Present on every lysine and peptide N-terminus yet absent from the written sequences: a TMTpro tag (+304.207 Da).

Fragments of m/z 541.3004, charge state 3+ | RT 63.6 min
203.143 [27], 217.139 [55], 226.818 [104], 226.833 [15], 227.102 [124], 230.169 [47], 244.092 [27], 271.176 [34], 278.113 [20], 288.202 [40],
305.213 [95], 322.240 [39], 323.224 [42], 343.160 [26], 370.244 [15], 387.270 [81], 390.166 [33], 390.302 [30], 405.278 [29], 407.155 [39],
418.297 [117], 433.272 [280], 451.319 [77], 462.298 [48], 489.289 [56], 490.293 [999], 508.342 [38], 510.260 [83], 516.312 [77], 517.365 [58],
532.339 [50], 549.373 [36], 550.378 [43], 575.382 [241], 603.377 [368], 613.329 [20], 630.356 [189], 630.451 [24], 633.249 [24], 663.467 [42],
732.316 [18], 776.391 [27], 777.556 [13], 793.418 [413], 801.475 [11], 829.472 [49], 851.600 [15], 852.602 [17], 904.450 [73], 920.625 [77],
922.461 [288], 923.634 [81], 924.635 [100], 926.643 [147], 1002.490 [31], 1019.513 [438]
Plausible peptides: {"QGLPEYNEVLR": 0.99}
Chemical formula: C66[13C]7H117N17[15N]2O22; Error: -0.1 ppm; Intensity explained: 76%; Bond coverage: 9 of 10; Species: Bdellovibrio bacteriovorus; Measured neutral mass: 1620.879 Da
Marked peaks: 490.293 is b2+; 1019.513 is y8+; 793.418 is y6+; 603.377 is b3+; 922.461 is y7+; 433.272 is b1+; 575.382 is a3+; 630.356 is y5+; 227.102 is internal PE; 305.213 is intact tag; 510.260 is y8++; 387.270 is y3+; 516.312 is y4+; 904.450 is y7-H2O+; 829.472 is b5+; 462.298 is a2+; 288.202 is y2+; 407.155 is internal EYN; 271.176 is y2-NH3+; 390.166 is internal PEY; 1002.490 is y8-NH3+; 405.278 is a1+; 244.092 is internal NE; 776.391 is y6-NH3+; 343.160 is internal NEV; 633.249 is internal PEYNE; 278.113 is internal YN; 613.329 is y5-NH3+; 732.316 is internal PEYNEV; 370.244 is y3-NH3+; 801.475 is a5+

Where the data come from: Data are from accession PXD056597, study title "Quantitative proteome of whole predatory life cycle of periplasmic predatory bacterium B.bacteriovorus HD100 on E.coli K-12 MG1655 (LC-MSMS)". Species: Bdellovibrio bacteriovorus HD100. Recorded for this sample: strain: HD100 and K-12 MG1655; material: cell pellet; genotype: wild type; medium: Ca/HEPES buffer. The protein sample was treated with trypsin for digestion. The instrument used was Orbitrap Fusion Lumos.